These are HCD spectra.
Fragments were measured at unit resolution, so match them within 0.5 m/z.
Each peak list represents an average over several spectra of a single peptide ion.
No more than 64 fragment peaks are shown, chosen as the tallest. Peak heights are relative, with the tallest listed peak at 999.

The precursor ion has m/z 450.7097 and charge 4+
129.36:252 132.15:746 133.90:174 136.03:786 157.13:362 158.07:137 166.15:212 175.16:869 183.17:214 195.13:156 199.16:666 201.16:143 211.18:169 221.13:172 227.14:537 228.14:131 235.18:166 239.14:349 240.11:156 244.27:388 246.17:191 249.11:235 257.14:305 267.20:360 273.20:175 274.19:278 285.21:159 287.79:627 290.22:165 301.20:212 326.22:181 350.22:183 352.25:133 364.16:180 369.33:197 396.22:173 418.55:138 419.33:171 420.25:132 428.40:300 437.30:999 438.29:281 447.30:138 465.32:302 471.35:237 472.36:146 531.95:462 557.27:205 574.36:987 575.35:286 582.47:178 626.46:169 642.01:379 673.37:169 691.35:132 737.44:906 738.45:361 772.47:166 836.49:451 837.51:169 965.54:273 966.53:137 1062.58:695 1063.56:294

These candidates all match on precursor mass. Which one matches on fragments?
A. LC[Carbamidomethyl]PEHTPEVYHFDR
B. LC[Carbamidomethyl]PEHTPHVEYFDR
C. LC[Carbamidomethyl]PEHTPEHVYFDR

A, which is LC[Carbamidomethyl]PEHTPEVYHFDR.

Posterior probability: 99%
Matched peaks: Imm-Y at 136.03 | y1-H2O at 157.13 | y1 at 175.16 | a2 at 246.17 | y2-NH3 at 273.20 | b2 at 274.19 | y4^2+ at 287.79 | y2 at 290.22 | y5^2+ at 369.33 | b7^2+ at 418.55 | y3 at 437.30 | y3 M+1 at 438.29 | y8^2+ at 531.95 | y4 at 574.36 | y4 M+1 at 575.35 | y9^2+ at 582.47 | b11-H2O^2+ at 673.37 | y5 at 737.44 | y6 at 836.49 | y6 M+1 at 837.51 | y7 at 965.54 | y7 M+1 at 966.53 | y8 at 1062.58